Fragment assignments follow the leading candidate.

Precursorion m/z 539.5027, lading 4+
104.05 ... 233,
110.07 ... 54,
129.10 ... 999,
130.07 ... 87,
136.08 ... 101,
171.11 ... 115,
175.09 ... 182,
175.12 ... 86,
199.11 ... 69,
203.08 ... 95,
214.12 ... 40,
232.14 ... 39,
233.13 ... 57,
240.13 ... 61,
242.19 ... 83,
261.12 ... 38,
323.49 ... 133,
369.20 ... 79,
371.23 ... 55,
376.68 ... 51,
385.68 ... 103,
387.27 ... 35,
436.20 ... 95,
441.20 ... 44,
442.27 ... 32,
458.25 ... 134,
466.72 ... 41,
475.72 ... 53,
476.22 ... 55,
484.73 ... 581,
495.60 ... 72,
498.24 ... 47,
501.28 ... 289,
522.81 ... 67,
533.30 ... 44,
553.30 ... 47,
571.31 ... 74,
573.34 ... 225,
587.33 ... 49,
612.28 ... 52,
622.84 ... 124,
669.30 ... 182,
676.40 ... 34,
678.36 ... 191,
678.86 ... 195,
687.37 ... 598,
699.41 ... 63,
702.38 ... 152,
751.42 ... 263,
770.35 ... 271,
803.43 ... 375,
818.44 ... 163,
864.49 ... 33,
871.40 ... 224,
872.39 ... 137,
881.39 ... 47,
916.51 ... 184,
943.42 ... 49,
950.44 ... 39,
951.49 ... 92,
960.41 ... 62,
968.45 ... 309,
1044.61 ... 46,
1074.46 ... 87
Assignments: y1 at 175.12, y2 at 232.14, y3 at 369.20, y4 at 498.24, y5 at 612.28, y6 at 669.30, y7 at 770.35, y7(2+) at 385.68, y8 at 871.40, y8(2+) at 436.20, y9 at 968.45, y9(2+) at 484.73, y9(3+) at 323.49, b2 at 203.08, b8 at 960.41, b9 at 1074.46, y7-18(2+) at 376.68, y9-18 at 950.44, y9-18(2+) at 475.72, y9-17(2+) at 476.22, a2 at 175.09, Imm-M at 104.05, Imm-H at 110.07, Imm-Y at 136.08
Ranked matches:
  MASTKYYDNLPTTGNEHGR 0.99
Formula: C91H139N27O32S; Theoretical neutral mass: 2153.9800 Da; Share of listed intensity explained: 37%; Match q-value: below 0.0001; Stretches of unproven order: M1-A2, S3-D8
Probably co-isolated: IKEAEKITEGELVR [z=3] - b2 at 242.19, b3 at 371.23, y3 at 387.27, b4 at 442.27, b5 at 571.31, y5 at 573.34, y6 at 702.38, y7 at 803.43, y8 at 916.51, y9 at 1044.61

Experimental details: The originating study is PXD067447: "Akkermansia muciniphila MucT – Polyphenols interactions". Sample from Akkermansia muciniphila ATCC BAA-835. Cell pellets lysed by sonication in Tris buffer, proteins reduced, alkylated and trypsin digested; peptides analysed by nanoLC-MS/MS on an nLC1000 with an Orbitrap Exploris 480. Recorded for this sample: strain: MucT (ATCC BAA-835); material: cells; medium: basal medium; treatment: vehicle control; time: 12 h. Proteins were cut into peptides with trypsin. Instrument: Orbitrap Exploris 480 (fragmentation by HCD).